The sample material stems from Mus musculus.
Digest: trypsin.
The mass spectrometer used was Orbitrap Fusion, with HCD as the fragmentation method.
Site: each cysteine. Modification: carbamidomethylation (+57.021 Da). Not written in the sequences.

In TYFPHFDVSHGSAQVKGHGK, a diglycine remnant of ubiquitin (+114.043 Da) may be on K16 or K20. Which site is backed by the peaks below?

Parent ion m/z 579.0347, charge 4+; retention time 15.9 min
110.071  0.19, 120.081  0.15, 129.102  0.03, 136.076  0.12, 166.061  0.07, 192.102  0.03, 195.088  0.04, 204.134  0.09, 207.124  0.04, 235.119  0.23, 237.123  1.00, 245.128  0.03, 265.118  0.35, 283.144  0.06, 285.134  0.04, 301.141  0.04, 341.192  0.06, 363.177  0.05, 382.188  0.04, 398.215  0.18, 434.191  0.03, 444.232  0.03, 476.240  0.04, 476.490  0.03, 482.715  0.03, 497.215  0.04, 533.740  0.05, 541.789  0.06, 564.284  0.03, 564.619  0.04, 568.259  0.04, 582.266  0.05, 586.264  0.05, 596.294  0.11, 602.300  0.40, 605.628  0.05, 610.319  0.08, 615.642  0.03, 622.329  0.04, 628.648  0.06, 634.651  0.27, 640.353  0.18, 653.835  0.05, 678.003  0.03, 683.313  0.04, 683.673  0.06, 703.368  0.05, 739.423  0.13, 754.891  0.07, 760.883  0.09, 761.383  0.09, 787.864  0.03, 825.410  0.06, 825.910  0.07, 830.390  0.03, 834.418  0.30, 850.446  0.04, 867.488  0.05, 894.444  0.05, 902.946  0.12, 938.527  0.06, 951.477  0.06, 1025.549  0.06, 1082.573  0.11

Compatible with y2 at 204.134, y3 at 341.192 and y4 at 398.215: K16. Not compatible: K20. The peptide is TYFPHFDVSHGSAQVK(gg)GHGK, with the modification on K16.

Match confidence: near certain
Explained peaks:
m/z 237.12: a2
m/z 602.30: y16+++
m/z 265.12: b2
m/z 834.42: y15++
m/z 634.65: y17+++
m/z 235.12: internal-PH
m/z 110.07: immonium H
m/z 640.35: y5
m/z 398.22: y4
m/z 120.08: immonium F
m/z 739.42: y6
m/z 136.08: immonium Y
m/z 902.95: y16++
m/z 1082.57: y10
m/z 761.38: y14++ 13C
m/z 204.13: y2
m/z 760.88: y14++
m/z 610.32: y11++
m/z 825.91: y15-NH3++
m/z 541.79: y10++
m/z 951.48: y17++
m/z 683.67: y18+++
m/z 1025.55: y9
m/z 341.19: y3
m/z 825.41: y15-H2O++
m/z 703.37: y13++
m/z 867.49: y7
m/z 653.84: y12++
m/z 476.24: y17++++
m/z 382.19: internal-FPH
m/z 195.09: internal-HG
m/z 850.45: y7-NH3
m/z 207.12: internal-PH-CO
m/z 497.22: internal-PHFD
m/z 285.13: internal-HF
m/z 683.31: internal-PHFDVS
m/z 476.49: y17++++ 13C
m/z 129.10: y1-H2O
m/z 245.13: internal-FP